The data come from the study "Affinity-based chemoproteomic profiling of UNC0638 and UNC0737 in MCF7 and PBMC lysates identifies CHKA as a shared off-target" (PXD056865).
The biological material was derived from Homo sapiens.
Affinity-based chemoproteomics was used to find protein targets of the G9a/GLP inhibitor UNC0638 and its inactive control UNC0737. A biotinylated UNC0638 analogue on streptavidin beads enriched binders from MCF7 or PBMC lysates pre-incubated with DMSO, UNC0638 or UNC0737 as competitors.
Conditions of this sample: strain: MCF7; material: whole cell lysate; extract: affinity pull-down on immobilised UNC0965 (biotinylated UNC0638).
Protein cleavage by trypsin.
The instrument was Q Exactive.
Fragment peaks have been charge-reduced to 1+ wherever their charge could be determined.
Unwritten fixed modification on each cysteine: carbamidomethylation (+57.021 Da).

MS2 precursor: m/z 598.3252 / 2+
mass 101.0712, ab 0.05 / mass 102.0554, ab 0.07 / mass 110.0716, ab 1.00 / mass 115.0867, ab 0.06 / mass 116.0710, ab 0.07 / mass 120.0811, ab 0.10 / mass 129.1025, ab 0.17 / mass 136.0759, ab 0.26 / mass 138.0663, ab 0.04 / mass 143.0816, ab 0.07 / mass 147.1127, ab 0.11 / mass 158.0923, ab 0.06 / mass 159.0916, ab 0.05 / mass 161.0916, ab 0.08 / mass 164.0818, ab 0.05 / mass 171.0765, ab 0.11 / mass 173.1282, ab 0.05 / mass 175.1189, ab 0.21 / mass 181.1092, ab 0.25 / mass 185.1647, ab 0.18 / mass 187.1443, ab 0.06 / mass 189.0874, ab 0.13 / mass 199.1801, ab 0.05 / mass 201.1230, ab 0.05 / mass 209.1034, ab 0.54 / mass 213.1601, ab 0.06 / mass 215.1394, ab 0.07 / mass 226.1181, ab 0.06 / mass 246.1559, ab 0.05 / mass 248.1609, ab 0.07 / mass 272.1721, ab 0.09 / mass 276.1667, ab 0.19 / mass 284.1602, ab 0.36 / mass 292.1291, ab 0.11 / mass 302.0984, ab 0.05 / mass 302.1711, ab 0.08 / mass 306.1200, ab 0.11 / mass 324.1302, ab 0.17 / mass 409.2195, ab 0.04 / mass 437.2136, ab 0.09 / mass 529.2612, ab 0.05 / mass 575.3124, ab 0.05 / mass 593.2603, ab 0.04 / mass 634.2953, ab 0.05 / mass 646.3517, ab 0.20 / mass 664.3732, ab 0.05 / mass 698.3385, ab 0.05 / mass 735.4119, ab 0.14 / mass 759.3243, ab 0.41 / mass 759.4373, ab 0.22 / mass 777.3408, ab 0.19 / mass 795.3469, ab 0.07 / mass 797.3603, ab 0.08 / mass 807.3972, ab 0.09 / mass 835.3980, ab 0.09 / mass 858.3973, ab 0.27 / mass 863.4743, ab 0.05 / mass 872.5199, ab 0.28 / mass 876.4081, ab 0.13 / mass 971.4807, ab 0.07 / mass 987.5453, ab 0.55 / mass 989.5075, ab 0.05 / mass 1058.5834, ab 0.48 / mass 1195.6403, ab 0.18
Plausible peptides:
#1 HADILAAVETR - 0.99
Mods: none; Precursor mass error: +0.1 ppm; Source protein: F-box only protein 28 (FBXO28, Q9NVF7); Residues: 139-149
Ions assigned: y1 at 175.12, y2 at 276.17, y5 at 575.31, y6 at 646.35, y7 at 759.44, y8 at 872.52, y9 at 987.55, y10 at 1058.58, b2 at 209.10, b3 at 324.13, b4 at 437.21, y1-NH3 at 158.09, b3-H2O at 306.12, a2 at 181.11, a4 at 409.22, p at 1195.64, internal AA-CO at 115.09, internal AA at 143.08, immonium E at 102.06, immonium H at 110.07